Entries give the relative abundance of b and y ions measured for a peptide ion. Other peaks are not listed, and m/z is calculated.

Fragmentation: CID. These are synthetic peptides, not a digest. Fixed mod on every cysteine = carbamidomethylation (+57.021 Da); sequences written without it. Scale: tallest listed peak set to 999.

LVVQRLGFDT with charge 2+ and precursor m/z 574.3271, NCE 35
213.160	360	b2
235.092	140	y2
312.228	100	b3
382.161	110	y3
383.750	20	b7^2
439.182	80	y4
440.287	90	b4
457.285	60	b8^2
468.251	789	y8^2
514.798	999	b9^2
517.785	60	y9^2
552.266	250	y5
596.388	270	b5
708.367	230	y6
709.472	450	b6
766.493	360	b7
836.426	370	y7
913.562	260	b8
935.495	999	y8
1028.589	50	b9
1034.563	30	y9

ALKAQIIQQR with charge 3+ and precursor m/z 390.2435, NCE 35
157.115	80	b3^2
175.119	70	y1
185.128	70	b2
216.122	30	y3^2
256.663	20	b5^2
272.664	170	y4^2
303.178	90	y2
313.223	190	b3
329.206	60	y5^2
369.747	440	b7^2
384.261	20	b4
428.754	20	y7^2
431.236	999	y3
433.777	60	b8^2
492.801	719	y8^2
497.806	20	b9^2
512.319	150	b5
544.320	210	y4
549.343	110	y9^2
625.403	470	b6
657.404	20	y5
738.487	30	b7

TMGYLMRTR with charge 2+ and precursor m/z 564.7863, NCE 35
175.119	275	y1
233.095	400	b2
276.167	325	y2
282.158	100	y4^2
290.117	400	b3
338.700	125	y5^2
420.231	250	y6^2
427.207	75	b7^2
432.268	175	y3
448.742	999	y7^2
453.180	150	b4
477.730	100	b8^2
514.262	824	y8^2
676.392	400	y5
697.305	75	b6
839.456	100	y6
853.406	375	b7
896.477	524	y7
954.454	500	b8

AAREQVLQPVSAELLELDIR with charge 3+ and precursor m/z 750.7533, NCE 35
278.646	10	b5^2
288.203	410	y2
299.183	40	b3
379.724	10	y6^2
384.722	20	b7^2
403.230	380	y3
428.225	30	b4
436.266	10	y7^2
448.751	280	b8^2
497.277	110	b9^2
500.787	90	y8^2
516.314	400	y4
536.306	20	y9^2
546.812	290	b10^2
556.284	80	b5
579.822	40	y10^2
590.328	180	b11^2
625.846	80	b12^2
629.356	30	y11^2
645.357	879	y5
655.352	190	b6
677.882	709	y12^2
690.367	569	b13^2
741.912	280	y13^2
758.441	420	y6
768.436	250	b7
798.454	60	y14^2
803.452	999	b15^2
847.988	20	y15^2
867.973	769	b16^2
871.525	230	y7
896.495	669	b8
912.017	50	y16^2
924.515	809	b17^2
976.539	60	y17^2
982.028	629	b18^2
993.548	40	b9
1000.567	210	y8
1038.570	370	b19^2
1054.589	30	y18^2
1071.604	120	y9
1092.616	90	b10
1158.636	260	y10
1179.648	30	b11
1250.685	10	b12
1257.705	20	y11
1354.758	200	y12
1482.816	10	y13

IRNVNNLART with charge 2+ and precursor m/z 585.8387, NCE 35
270.192	61	b2
276.167	41	y2
344.690	41	y6^2
347.204	41	y3
356.198	20	b6^2
384.235	41	b3
394.225	41	y7^2
412.741	41	b7^2
448.259	41	b8^2
451.246	20	y8^2
460.288	61	y4
483.304	102	b4
526.310	999	b9^2
529.297	122	y9^2
574.331	184	y5
597.347	61	b5
688.374	61	y6
711.390	82	b6
787.442	82	y7
824.474	122	b7
895.511	102	b8
901.485	245	y8
1051.612	20	b9

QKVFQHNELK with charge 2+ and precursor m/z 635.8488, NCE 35
257.161	60	b2
260.197	433	y2
316.182	24	b5^2
356.229	180	b3
384.704	60	y6^2
389.239	169	y3
441.733	132	b7^2
458.238	132	y7^2
503.298	541	b4
506.254	205	b8^2
507.772	313	y8^2
562.796	566	b9^2
571.819	999	y9^2
631.356	12	b5
640.341	120	y5
768.415	361	b6
882.458	241	b7
915.468	795	y7
1011.501	361	b8
1014.537	626	y8
1124.585	445	b9
1142.632	180	y9

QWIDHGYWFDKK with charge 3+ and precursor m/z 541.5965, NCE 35
275.208	999	y2
428.229	182	b3
472.237	182	y7^2
537.303	182	y4
540.767	182	y8^2
598.280	454	y9^2
654.822	636	y10^2
674.791	454	b10^2
723.382	182	y5
747.862	91	y11^2

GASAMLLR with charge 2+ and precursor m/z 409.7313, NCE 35
129.066	10	b2
175.119	20	y1
216.098	10	b3
287.135	30	b4
288.203	50	y2
345.702	90	y6^2
381.221	10	y7^2
401.287	999	y3
418.175	20	b5
531.260	40	b6
532.328	110	y4
603.365	30	y5
644.344	30	b7
690.397	80	y6

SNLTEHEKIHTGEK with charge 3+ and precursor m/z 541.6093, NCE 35
202.082	159	b2
286.145	23	y5^2
315.166	45	b3
342.687	91	y6^2
406.735	45	y7^2
416.214	23	b4
434.225	45	y4
471.256	23	y8^2
526.772	68	b9^2
571.283	68	y5
595.302	45	b10^2
604.307	91	y10^2
645.826	91	b11^2
654.831	840	y11^2
682.315	45	b6
684.367	45	y6
711.373	999	y12^2
738.857	159	b13^2
768.394	68	y13^2
812.462	23	y7

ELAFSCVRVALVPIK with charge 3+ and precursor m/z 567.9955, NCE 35
243.134	10	b2
357.250	60	y3
448.308	130	y8^2
456.318	30	y4
497.842	50	y9^2
577.858	140	y10^2
621.374	999	y11^2
640.439	30	y6
694.908	150	y12^2
730.426	120	y13^2
739.508	40	y7

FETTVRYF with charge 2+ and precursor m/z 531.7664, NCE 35
166.086	180	y1
277.118	539	b2
329.150	130	y2
367.695	60	b6^2
378.166	110	b3
393.711	40	y6^2
449.227	340	b7^2
458.232	70	y7^2
479.214	40	b4
485.251	210	y3
578.282	40	b5
584.319	120	y4
685.367	180	y5
734.383	200	b6
786.414	999	y6
897.446	240	b7
915.457	30	y7

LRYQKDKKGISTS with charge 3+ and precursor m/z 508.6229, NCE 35
207.098	74	y2
270.192	111	b2
294.130	37	y3
360.716	74	y7^2
402.722	703	b6^2
407.214	222	y4
418.230	481	y8^2
433.256	222	b3
464.235	666	y5
466.769	407	b7^2
482.277	444	y9^2
530.817	370	b8^2
559.327	185	b9^2
561.314	296	b4
592.330	185	y6
615.870	999	b10^2
627.838	74	y11^2
659.385	481	b11^2
689.409	296	b5
705.889	74	y12^2
709.909	999	b12^2
720.425	370	y7
804.436	333	b6
835.452	185	y8

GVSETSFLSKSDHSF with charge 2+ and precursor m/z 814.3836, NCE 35
253.118	25	y2
373.172	50	b4
390.177	150	y3
474.219	50	b5
505.204	50	y4
534.261	50	y9^2
561.251	50	b6
577.777	50	y10^2
592.236	325	y5
619.799	125	b12^2
628.301	200	y11^2
688.328	849	b13^2
692.823	100	y12^2
708.320	75	b7
720.331	350	y6
731.844	999	b14^2
736.339	849	y13^2
785.873	125	y14^2
807.363	200	y7
821.404	50	b8
908.436	100	b9
920.447	599	y8
1036.531	75	b10
1067.516	425	y9
1123.563	100	b11
1154.548	425	y10
1238.590	400	b12
1255.595	200	y11
1375.649	100	b13
1384.638	25	y12
1471.670	75	y13